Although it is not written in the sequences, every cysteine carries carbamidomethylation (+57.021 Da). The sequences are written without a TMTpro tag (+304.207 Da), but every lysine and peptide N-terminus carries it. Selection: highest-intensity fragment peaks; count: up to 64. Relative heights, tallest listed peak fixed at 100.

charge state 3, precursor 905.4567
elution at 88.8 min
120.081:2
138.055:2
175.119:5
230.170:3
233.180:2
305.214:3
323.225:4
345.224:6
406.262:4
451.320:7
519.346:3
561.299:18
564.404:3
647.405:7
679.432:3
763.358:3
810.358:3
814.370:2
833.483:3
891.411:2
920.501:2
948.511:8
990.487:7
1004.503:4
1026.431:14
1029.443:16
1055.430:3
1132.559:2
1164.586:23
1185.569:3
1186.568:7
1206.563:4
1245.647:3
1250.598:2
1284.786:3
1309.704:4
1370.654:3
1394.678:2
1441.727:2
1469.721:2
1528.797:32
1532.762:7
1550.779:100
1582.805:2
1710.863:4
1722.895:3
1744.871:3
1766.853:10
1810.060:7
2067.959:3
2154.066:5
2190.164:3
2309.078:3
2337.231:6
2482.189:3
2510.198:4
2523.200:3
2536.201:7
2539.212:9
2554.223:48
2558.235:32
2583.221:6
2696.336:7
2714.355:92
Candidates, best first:
* TLQWDTDPSVLQLQSDSELGR + a sodium ion in place of a proton (+21.982 Da) (site open) | probable
Taxon: Rattus norvegicus
Observed mass: 2713.348 Da
Explained peaks: {"precursor": 2714.355, "y14": 1528.797, "y5": 561.299, "y16": 1766.853, "b5": 948.511, "b7": 1186.568, "b3": 647.405, "y3": 345.224, "b16": 2154.066, "y1": 175.119, "b12": 1710.863, "b1": 406.262, "y9": 1004.503, "intact tag": 305.214, "y7": 763.358, "b2": 519.346, "b9": 1370.654, "y11": 1245.647, "b4": 833.483, "y18": 2067.959, "b20-17": 2523.200, "y10": 1132.559, "b11": 1582.805, "a10": 1441.727, "y8": 891.411, "b10": 1469.721}

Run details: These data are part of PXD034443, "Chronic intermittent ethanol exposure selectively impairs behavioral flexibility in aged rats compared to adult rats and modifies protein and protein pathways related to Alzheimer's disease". Organism: Rattus norvegicus. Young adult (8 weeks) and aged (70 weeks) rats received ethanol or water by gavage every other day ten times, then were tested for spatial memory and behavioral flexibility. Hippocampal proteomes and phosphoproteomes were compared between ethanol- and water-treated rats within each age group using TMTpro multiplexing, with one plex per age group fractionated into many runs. Sample details: material: hippocampus; time: aged (70 weeks old at start); tmt mix: ethanol gavage and water gavage rats; fraction: 20. Proteins were cut into peptides with trypsin. The mass spectrometer was Q Exactive HF.